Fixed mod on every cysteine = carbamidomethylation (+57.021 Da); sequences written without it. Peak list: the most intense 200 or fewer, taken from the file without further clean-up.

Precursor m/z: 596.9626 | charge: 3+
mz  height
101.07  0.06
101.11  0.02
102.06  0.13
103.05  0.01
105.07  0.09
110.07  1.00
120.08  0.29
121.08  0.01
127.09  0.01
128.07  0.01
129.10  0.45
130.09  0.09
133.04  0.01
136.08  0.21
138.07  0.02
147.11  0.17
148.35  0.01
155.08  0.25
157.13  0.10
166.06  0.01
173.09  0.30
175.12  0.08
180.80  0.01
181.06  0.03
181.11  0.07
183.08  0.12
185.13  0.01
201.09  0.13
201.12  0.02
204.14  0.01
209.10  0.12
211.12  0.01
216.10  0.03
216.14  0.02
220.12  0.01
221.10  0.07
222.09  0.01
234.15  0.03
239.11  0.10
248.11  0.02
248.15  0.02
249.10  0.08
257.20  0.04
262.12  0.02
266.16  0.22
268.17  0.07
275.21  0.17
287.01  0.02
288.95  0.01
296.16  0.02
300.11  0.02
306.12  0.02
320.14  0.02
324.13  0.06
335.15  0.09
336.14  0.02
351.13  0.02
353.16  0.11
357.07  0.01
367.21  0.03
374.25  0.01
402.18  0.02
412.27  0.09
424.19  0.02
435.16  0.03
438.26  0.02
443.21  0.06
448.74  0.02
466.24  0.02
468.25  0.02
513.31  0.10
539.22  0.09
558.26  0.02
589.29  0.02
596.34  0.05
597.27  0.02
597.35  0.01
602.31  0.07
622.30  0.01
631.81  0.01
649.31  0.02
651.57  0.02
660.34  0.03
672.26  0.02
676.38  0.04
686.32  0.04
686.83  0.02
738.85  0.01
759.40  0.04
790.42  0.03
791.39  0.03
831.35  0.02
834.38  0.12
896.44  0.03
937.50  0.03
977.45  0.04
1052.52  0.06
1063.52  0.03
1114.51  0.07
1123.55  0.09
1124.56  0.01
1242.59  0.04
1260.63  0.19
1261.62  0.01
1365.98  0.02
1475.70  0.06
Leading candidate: EAISQHADFNYTHKK (confident, 99%)
Modified residues: none
Calculated mass: 1787.8591 Da
Precursor mass error: +3.8 ppm
Bonds covered: 12 of 14
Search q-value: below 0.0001
Protein match: Elongation factor G (fusA, A0A0B7GY56)
Measured neutral mass: 1787.866 Da
Order not shown by the fragments: E1-A2, S4-Q5
Assigned peaks: 147.11 = y1 +K, 275.21 = y2 +K, 412.27 = y3 +H, 513.31 = y4 +T, 676.38 = y5 +Y, 790.42 = y6 +N, 937.50 = y7 +F, 1052.52 = y8 +D, 1123.55 = y9 +A, 1260.63 = y10 +H, 1475.70 = y12 +SQ, 201.09 = b2 +EA, 129.10 = y1-H2O, 130.09 = y1-NH3, 257.20 = y2-H2O, 1242.59 = y10-H2O, 622.30 = y10-NH3^2, 686.32 = y11-NH3^2, 183.08 = b2-H2O, 296.16 = b3-H2O, 649.31 = b6-NH3, 834.38 = b8-H2O, 102.06 = a1, 173.09 = a2, 157.13 = int AI-CO, 181.11 = int HA-CO, 185.13 = int AI, 201.12 = int IS, 209.10 = int HA, 211.12 = int TH-CO, 216.10 = int SQ, 221.10 = int TH-H2O, 239.11 = int TH, 262.12 = int FN, 266.16 = int HK, 324.13 = int HAD, 335.15 = int SQH-H2O, 353.16 = int SQH, 367.21 = int THK, 402.18 = int YTH, 424.19 = int SQHA, 466.24 = int ISQH, 101.07 = imm Q, 101.11 = imm K, 110.07 = imm H, 120.08 = imm F, 136.08 = imm Y, 121.08 = imm F 13C, 1124.56 = y9 13C, 1261.62 = y10 13C

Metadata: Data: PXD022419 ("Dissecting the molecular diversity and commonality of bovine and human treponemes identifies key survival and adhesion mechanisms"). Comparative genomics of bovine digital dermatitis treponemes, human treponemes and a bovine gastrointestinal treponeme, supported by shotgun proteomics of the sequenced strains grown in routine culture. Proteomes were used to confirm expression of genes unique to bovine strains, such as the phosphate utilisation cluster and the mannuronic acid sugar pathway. The sample: material: cell pellet. For digestion, trypsin was used. The spectra were recorded on Q Exactive.